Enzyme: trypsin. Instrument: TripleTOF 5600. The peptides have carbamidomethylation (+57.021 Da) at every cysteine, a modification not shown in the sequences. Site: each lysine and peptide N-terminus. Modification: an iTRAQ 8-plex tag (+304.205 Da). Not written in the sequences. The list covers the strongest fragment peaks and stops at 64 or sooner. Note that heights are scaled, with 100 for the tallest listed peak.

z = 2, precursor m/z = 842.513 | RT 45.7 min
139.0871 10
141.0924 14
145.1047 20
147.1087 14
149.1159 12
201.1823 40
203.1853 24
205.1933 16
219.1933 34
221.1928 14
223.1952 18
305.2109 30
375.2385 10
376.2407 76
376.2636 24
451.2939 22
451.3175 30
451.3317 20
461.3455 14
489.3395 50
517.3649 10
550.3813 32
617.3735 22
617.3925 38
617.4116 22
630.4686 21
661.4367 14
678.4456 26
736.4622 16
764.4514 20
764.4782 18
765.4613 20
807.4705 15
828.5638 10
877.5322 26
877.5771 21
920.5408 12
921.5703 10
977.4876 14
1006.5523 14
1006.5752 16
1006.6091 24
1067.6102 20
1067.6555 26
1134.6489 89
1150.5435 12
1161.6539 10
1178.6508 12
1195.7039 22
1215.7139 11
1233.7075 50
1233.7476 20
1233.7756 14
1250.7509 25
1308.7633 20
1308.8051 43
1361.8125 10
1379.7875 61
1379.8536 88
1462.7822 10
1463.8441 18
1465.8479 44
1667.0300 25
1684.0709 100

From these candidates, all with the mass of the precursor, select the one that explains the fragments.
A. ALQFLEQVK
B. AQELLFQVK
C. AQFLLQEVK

Pick A, ALQFLEQVK. Ion types: b and y; matched: 13 for A, 7 for B and 7 for C.

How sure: 0.99
Marked peaks: cleaved tag at 305.2109, y1 at 451.3175, a2 at 461.3455, b2 at 489.3395, y2 at 550.3813, b3 at 617.3925, y3 at 678.4456, a4 at 736.4622, b4 at 764.4514, b5 at 877.5322, b6 at 1006.5752, y6 at 1067.6555, b7 at 1134.6489, y7-NH3 at 1178.6508, y7 at 1195.7039, b8-H2O at 1215.7139, b8 at 1233.7075, y8 at 1308.7633